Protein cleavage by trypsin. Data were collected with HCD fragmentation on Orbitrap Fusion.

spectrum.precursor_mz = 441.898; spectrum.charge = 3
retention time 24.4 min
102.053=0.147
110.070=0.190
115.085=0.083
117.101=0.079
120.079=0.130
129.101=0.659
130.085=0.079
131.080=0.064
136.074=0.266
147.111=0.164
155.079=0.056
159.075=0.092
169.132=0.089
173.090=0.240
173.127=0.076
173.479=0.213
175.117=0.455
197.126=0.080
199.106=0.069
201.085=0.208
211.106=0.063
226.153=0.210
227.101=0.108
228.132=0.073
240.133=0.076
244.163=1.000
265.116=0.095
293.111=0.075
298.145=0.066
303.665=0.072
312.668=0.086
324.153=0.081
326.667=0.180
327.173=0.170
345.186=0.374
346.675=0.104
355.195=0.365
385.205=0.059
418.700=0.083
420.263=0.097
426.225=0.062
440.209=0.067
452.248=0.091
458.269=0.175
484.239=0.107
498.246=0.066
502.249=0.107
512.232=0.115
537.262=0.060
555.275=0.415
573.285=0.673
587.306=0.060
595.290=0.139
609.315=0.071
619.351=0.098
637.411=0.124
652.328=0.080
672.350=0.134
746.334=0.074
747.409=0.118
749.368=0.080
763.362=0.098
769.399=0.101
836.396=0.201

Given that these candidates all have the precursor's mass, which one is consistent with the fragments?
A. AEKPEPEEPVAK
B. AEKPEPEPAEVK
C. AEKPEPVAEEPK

C, that is, AEKPEPVAEEPK. b and y ions matched to peaks: 9 for A, 9 for B and 12 for C.

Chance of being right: 99%
Interpreted peaks:
* 102.053 = immonium E
* 129.101 = y1-18
* 130.085 = y1-17
* 147.111 = y1
* 173.090 = a2
* 201.085 = b2
* 226.153 = y2-18
* 244.163 = y2
* 324.153 = int PEP
* 326.667 = b6^2
* 355.195 = y3-18
* 385.205 = y7^2
* 426.225 = b4
* 452.248 = int KPEP
* 484.239 = y4-18
* 498.246 = y9^2
* 502.249 = y4
* 537.262 = b5-18
* 555.275 = b5
* 573.285 = y5
* 652.328 = b6
* 672.350 = y6
* 769.399 = y7